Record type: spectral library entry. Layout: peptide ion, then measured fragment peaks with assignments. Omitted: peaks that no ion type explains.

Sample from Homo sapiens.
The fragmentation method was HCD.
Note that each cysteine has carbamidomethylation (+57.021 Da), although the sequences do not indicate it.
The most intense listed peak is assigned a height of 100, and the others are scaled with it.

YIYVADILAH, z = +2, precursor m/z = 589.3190
(110.072, 22) [immonium H];
(136.076, 100) [immonium Y];
(156.077, 21) [y1];
(185.129, 5) [LA internal];
(227.114, 12) [y2];
(235.144, 17) [YV-CO internal];
(249.159, 74) [a2];
(263.139, 4) [YV internal];
(277.154, 26) [b2];
(340.198, 12) [y3];
(440.217, 3) [b3];
(449.199, 5) [YVAD internal];
(639.342, 15) [y6];
(738.406, 7) [y7];
(901.470, 23) [y8]
Assignment confidence: 98%

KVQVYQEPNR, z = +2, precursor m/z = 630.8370
(200.141, 6) [VQ-CO internal];
(228.134, 13) [VQ internal];
(228.171, 5) [b2];
(338.218, 9) [b3-H2O];
(386.214, 37) [y3];
(455.294, 7) [b4];
(508.249, 13) [y8-H2O++];
(515.259, 8) [y4];
(622.324, 15) [p-NH3++];
(643.316, 31) [y5];
(806.380, 64) [y6];
(905.443, 63) [y7];
(1033.506, 100) [y8];
(1132.576, 27) [y9]
Assignment confidence: 99%